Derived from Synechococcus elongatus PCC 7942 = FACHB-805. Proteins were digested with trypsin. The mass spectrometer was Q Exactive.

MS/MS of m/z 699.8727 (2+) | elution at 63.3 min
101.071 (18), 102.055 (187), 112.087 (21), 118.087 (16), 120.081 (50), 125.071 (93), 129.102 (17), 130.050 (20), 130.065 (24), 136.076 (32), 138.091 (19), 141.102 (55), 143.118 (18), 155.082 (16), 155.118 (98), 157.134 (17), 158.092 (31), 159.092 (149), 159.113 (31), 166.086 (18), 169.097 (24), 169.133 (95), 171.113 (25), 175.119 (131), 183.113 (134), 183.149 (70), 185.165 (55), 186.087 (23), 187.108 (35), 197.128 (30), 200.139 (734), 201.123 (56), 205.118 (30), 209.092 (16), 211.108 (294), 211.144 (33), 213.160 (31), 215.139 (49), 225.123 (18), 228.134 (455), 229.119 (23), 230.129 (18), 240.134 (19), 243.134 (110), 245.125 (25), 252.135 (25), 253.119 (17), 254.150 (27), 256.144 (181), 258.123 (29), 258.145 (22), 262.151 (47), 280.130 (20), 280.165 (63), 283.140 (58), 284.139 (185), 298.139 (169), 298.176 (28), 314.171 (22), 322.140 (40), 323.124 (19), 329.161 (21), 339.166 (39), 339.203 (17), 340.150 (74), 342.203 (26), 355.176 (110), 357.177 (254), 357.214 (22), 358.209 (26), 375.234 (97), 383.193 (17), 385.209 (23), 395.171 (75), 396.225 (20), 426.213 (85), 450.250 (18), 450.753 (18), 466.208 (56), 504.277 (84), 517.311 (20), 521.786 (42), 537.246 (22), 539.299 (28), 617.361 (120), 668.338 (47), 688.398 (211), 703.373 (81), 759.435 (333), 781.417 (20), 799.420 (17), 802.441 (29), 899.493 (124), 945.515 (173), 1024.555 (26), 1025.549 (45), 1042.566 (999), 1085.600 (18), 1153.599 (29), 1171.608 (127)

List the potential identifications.
NLEPWAALELSR
Certainty: almost certain

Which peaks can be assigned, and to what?
immonium E = 102.055, immonium R-NH3 = 112.087, y1-NH3 = 158.092, immonium W = 159.092, y1 = 175.119, internal LS-H2O = 183.113, a2 = 200.139, internal LS = 201.123, b2-NH3 = 211.108, internal LE-CO = 215.139, internal LE-H2O = 225.123, b2 = 228.134, internal WA-CO = 230.129, internal LE = 243.134, y2-NH3 = 245.125, internal PW-CO = 256.144, internal WA = 258.123, y2 = 262.151, internal PW = 284.139, internal ALE = 314.171, internal WAA = 329.161, b3-H2O = 339.166, b3-NH3 = 340.150, internal PWA = 355.176, b3 = 357.177, y3-NH3 = 358.209, y3 = 375.234, internal AALE = 385.209, internal PWAA = 426.213, y4 = 504.277, y9++ = 521.786, internal PWAAL = 539.299, y5 = 617.361, internal PWAALE = 668.338, y6 = 688.398, y7 = 759.435, y8 = 945.515, y9-H2O = 1024.555, y9-NH3 = 1025.549, y9 = 1042.566, y10-H2O = 1153.599, y10 = 1171.608

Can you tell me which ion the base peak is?
The peak at m/z 1042.566 is assigned to y9, which represents the last 9 residues (PWAALELSR), charge 1+.

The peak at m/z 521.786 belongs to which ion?
m/z 521.786 corresponds to y9++, i.e. the last 9 residues (PWAALELSR), charge 2+.

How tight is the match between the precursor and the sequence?
Calculated m/z: 699.8724; error: +0.4 ppm.

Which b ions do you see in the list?
b2 and b3.